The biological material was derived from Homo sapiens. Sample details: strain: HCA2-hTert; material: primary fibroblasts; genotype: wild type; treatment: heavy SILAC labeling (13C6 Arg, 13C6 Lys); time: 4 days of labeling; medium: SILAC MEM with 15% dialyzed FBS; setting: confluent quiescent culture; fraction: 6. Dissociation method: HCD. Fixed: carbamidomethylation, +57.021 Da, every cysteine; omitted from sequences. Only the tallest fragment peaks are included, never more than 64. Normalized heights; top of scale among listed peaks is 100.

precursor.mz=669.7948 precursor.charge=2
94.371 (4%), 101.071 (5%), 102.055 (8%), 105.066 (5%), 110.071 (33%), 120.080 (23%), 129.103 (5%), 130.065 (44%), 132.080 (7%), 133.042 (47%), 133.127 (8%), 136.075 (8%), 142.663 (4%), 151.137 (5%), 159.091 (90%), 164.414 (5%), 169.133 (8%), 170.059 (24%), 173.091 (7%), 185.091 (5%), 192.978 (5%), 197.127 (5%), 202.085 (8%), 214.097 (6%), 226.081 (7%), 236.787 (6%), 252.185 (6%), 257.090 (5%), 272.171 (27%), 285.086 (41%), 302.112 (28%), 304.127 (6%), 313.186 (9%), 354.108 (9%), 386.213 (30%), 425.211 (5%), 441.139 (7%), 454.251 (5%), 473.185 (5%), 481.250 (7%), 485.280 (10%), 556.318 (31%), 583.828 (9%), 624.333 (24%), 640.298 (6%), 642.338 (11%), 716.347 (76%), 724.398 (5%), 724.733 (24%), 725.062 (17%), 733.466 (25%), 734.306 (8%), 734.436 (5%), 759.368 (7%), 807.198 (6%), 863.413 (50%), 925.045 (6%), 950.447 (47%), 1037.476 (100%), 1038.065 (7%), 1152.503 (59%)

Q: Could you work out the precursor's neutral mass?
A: That works out to 1337.575 Da: (m/z − 1.00728) × 2.

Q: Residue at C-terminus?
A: Arginine (R).

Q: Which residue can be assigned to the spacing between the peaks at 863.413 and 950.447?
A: Difference 87.034, in line with serine (S) (residue mass 87.032).

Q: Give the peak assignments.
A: 272.171 is y2, 386.213 is y3, 485.280 is y4, 556.318 is y5, 716.347 is y6, 863.413 is y7, 950.447 is y8, 1037.476 is y9, 1152.503 is y10, 302.112 is b2, 120.080 is Imm-F, 133.042 is Imm-C(cam), 159.091 is Imm-W

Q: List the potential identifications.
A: WDSSFCAVNPR
Estimated probability: 0.99
Alternatives: none in contention